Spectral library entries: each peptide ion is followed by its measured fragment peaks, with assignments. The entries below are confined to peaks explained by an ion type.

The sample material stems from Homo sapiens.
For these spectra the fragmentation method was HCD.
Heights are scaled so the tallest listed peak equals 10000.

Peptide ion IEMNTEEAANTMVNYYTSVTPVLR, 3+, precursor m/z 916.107
BEGIN PEAKS
'102.055','1570' immonium E
'104.053','2167' immonium M
'136.075','8677' immonium Y
'175.118','1794' y1
'215.138','1829' a2
'243.133','3943' b2
'441.173','804' internal-NYY
'484.323','5728' y4
'488.212','814' b4
'585.369','5962' y5
'684.436','3496' y6
'718.302','858' b6
'771.470','5498' y7
'847.353','1293' b7
'872.517','10000' y8
'918.371','1257' b8
'989.415','1014' b9
'990.418','1052' b9 iso1
'1017.558','1047' y9-H2O
'1035.580','7046' y9
'1186.495','1522' b11-H2O
'1198.634','2438' y10
'1204.509','1775' b11
'1312.687','3674' y11
END PEAKS
Probability: 99%

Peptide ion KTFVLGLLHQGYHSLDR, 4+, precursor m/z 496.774
BEGIN PEAKS
'110.071','6683' immonium H
'120.081','4666' immonium F
'136.076','619' immonium Y
'175.119','4869' y1
'185.164','848' internal-VL-CO
'213.123','678' b2-NH3
'213.159','608' internal-VL
'219.149','4528' internal-FV-CO
'221.128','9298' internal-TF-CO
'223.155','691' internal-LH-CO
'230.149','636' b2
'231.112','1073' internal-TF-H2O
'247.143','2224' internal-FV
'249.123','6708' internal-TF
'251.150','2343' internal-LH
'266.124','1848' internal-HQ
'270.181','755' internal-VLG
'284.196','1184' internal-LGL
'290.145','1119' y2
'314.163','1429' y5²⁺
'348.191','2406' internal-TFV
'371.512','2475' y9³⁺
'379.209','563' internal-LHQ
'403.232','1953' y3
'409.205','1301' y10³⁺
'421.256','948' internal-GLLH
'424.204','696' y7²⁺
'459.261','629' b4-NH3
'465.907','1128' y12³⁺
'476.285','1526' b4
'479.230','2294' y8-H2O²⁺
'479.724','4093' y8-NH3²⁺
'486.211','610' internal-HQGY
'490.261','8408' y4
'492.520','2815' parent-NH3⁴⁺
'492.770','4046' parent-NH3⁴⁺ iso1
'503.604','1510' y13³⁺
'503.936','1676' y13³⁺ iso1
'536.627','572' y14³⁺
'536.960','624' y14³⁺ iso1
'547.758','1082' y9-H2O²⁺
'556.765','10000' y9²⁺
'585.648','546' y15³⁺
'585.978','854' y15³⁺ iso1
'597.853','544' b11²⁺
'604.798','671' y10-NH3²⁺
'613.305','3841' y10²⁺
'627.319','2590' y5
'629.369','952' b6-NH3
'646.391','2439' b6
'669.845','1367' y11²⁺
'670.348','1424' y11²⁺ iso1
'679.384','554' b12²⁺
'689.354','1173' y12-H2O²⁺
'689.849','1244' y12-NH3²⁺
'698.358','9036' y12²⁺
'742.451','573' b7-NH3
'745.892','1380' y13-H2O²⁺
'746.396','1978' y13-H2O²⁺ iso1
'754.900','9377' y13²⁺
'759.472','2255' b7
'790.375','776' y6
'804.435','3824' y14²⁺
'804.936','4676' y14²⁺ iso1
'847.404','6797' y7
'872.557','616' b8
'957.453','783' y8-H2O
'958.441','1476' y8-NH3
'975.462','5571' y8
'1112.521','2664' y9
END PEAKS
Probability: 99%

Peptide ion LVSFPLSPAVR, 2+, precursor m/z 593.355
BEGIN PEAKS
'120.081','767' immonium F
'175.119','535' y1
'183.150','470' internal-PL-CO
'185.165','3964' a2
'201.123','171' internal-LS
'211.145','264' internal-PL
'213.160','2562' b2
'282.181','1670' b3-H2O
'300.191','1314' b3
'370.227','2616' y7²⁺
'425.249','244' y4-NH3
'429.250','190' b4-H2O
'442.279','752' y4
'443.761','262' y8²⁺
'529.310','1315' y5
'642.395','922' y6
'739.447','10000' y7
'886.513','763' y8
'973.548','6076' y9
END PEAKS
Probability: 99%